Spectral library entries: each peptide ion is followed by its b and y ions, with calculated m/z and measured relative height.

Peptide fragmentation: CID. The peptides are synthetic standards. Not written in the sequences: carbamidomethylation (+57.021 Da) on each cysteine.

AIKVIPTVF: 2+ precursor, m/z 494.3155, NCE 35
822.545 , 55 = b8 / 803.503 , 7 = y7 / 723.476 , 12 = b7 / 675.408 , 7 = y6 / 622.429 , 2 = b6 /
576.339 , 5 = y5 / 525.376 , 100 = b5 / 463.255 , 99 = y4 / 412.292 , 47 = b4 / 366.202 , 2 = y3 /
313.223 , 4 = b3 / 265.155 , 5 = y2 / 206.650 , 5 = b4++ / 185.128 , 2 = b2 / 166.086 , 19 = y1

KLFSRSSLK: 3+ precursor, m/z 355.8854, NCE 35
677.394 , 1 = y6 / 469.277 , 100 = y8++ / 460.272 , 9 = b8++ / 412.735 , 57 = y7++ / 403.730 , 3 = b7++ /
339.201 , 2 = y6++ / 147.113 , 5 = y1 / 130.602 , 4 = y2++

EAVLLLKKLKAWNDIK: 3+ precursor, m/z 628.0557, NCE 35
1008.682 , 4 = b9 / 987.562 , 1 = y8 / 895.598 , 2 = b8 / 877.059 , 5 = y15++ / 874.478 , 3 = y7 /
868.527 , 18 = b15++ / 841.540 , 14 = y14++ / 811.985 , 100 = b14++ / 792.006 , 29 = y13++ / 767.503 , 2 = b7 /
754.472 , 3 = b13++ / 746.383 , 11 = y6 / 735.464 , 19 = y12++ / 697.450 , 2 = b12++ / 678.922 , 7 = y11++ /
675.346 , 3 = y5 / 639.408 , 2 = b6 / 604.410 , 4 = b11++ / 568.892 , 4 = b10++ / 558.332 , 10 = y9++ /
526.324 , 4 = b5 / 504.844 , 5 = b9++ / 494.285 , 4 = y8++ / 489.267 , 1 = y4 / 437.743 , 3 = y7++ /
413.239 , 2 = b4 / 300.155 , 2 = b3 / 260.197 , 25 = y2 / 201.087 , 2 = b2

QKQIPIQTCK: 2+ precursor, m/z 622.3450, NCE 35
987.529 , 17 = y8 / 859.471 , 13 = y7 / 746.387 , 100 = y6 / 498.303 , 4 = b4

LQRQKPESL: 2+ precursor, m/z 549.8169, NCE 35
880.500 , 4 = b7 / 857.484 , 7 = y7 / 701.383 , 2 = y6 / 654.405 , 100 = b5 / 573.324 , 4 = y5 /
526.310 , 13 = b4 / 493.275 , 56 = y8++ / 484.270 , 22 = b8++ / 445.229 , 48 = y4 / 440.754 , 34 = b7++ /
429.246 , 3 = y7++ / 398.251 , 9 = b3 / 376.232 , 5 = b6++ / 242.150 , 4 = b2 / 219.134 , 3 = y2

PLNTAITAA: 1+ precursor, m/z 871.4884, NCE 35
782.441 , 100 = b8 / 774.436 , 1 = y8 / 711.404 , 45 = b7 / 661.352 , 5 = y7 / 610.356 , 86 = b6 /
547.309 , 1 = y6 / 497.272 , 29 = b5 / 426.235 , 12 = b4 / 325.187 , 11 = b3

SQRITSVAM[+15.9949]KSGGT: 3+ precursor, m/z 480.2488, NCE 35
853.408 , 4 = y9 / 843.468 , 5 = b8 / 772.431 , 43 = b7 / 766.376 , 4 = y8 / 676.354 , 2 = y13++ /
673.363 , 23 = b6 / 667.308 , 100 = y7 / 660.340 , 29 = b13++ / 631.830 , 11 = b12++ / 612.324 , 19 = y12++ /
603.319 , 19 = b11++ / 596.271 , 72 = y6 / 586.331 , 18 = b5 / 559.803 , 8 = b10++ / 534.274 , 2 = y11++ /
495.755 , 9 = b9++ / 485.283 , 2 = b4 / 449.235 , 43 = y5 / 427.208 , 17 = y9++ / 422.238 , 58 = b8++ /
386.719 , 65 = b7++ / 383.692 , 28 = y8++ / 372.199 , 9 = b3 / 337.185 , 3 = b6++ / 334.158 , 76 = y7++ /
321.140 , 6 = y4 / 298.639 , 10 = y6++ / 293.669 , 9 = b5++ / 243.145 , 4 = b4++ / 225.121 , 1 = y5++ /
216.098 , 6 = b2 / 186.603 , 3 = b3++ / 177.087 , 1 = y2

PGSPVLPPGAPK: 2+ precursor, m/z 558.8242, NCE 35
1019.588 , 7 = y11 / 962.567 , 15 = y10 / 875.535 , 74 = y9 / 873.483 , 22 = b10 / 778.482 , 11 = y8 /
679.414 , 67 = y7 / 566.330 , 100 = y6 / 551.319 , 74 = b6 / 481.787 , 19 = y10++ / 469.277 , 7 = y5 /
438.235 , 59 = b5 / 244.166 , 11 = y2 / 242.114 , 26 = b3

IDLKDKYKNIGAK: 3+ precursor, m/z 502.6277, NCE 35
1036.579 , 4 = y9 / 921.552 , 2 = y8 / 876.483 , 1 = b7 / 793.457 , 8 = y7 / 713.419 , 4 = b6 /
696.896 , 69 = y12++ / 680.385 , 18 = b12++ / 644.867 , 2 = b11++ / 639.382 , 100 = y11++ / 630.393 , 19 = y6 /
616.356 , 4 = b10++ / 585.324 , 14 = b5 / 582.840 , 20 = y10++ / 559.814 , 2 = b9++ / 518.793 , 16 = y9++ /
470.297 , 7 = b4 / 461.279 , 31 = y8++ / 438.745 , 4 = b7++ / 397.232 , 11 = y7++ / 388.255 , 7 = y4 /
357.213 , 4 = b6++ / 342.202 , 1 = b3 / 315.700 , 2 = y6++ / 275.171 , 5 = y3 / 229.118 , 14 = b2 /
147.113 , 1 = y1

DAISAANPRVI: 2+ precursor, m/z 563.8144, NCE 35
995.527 , 8 = b10 / 940.557 , 1 = y9 / 896.458 , 18 = b9 / 827.473 , 86 = y8 / 740.357 , 25 = b8 /
669.404 , 65 = y6 / 643.305 , 42 = b7 / 598.367 , 56 = y5 / 529.262 , 32 = b6 / 498.267 , 24 = b10++ /
484.324 , 100 = y4 / 470.782 , 33 = y9++ / 458.225 , 16 = b5 / 448.733 , 3 = b9++ / 414.240 , 5 = y8++ /
387.187 , 14 = b4 / 300.155 , 21 = b3 / 231.170 , 7 = y2 / 187.071 , 5 = b2

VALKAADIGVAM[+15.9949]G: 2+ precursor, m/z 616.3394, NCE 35
1061.566 , 4 = y11 / 1009.604 , 42 = b11 / 948.482 , 4 = y10 / 938.567 , 70 = b10 / 839.499 , 13 = b9 /
820.387 , 10 = y9 / 782.477 , 100 = b8 / 749.350 , 5 = y8 / 678.313 , 28 = y7 / 669.393 , 28 = b7 /
578.823 , 62 = b12++ / 566.805 , 3 = y12++ / 563.286 , 28 = y6 / 554.366 , 32 = b6 / 531.287 , 11 = y11++ /
505.306 , 27 = b11++ / 483.329 , 4 = b5 / 474.745 , 1 = y10++ / 469.787 , 7 = b10++ / 450.202 , 67 = y5 /
412.292 , 4 = b4 / 393.180 , 6 = y4 / 294.112 , 32 = y3 / 284.197 , 3 = b3 / 223.075 , 16 = y2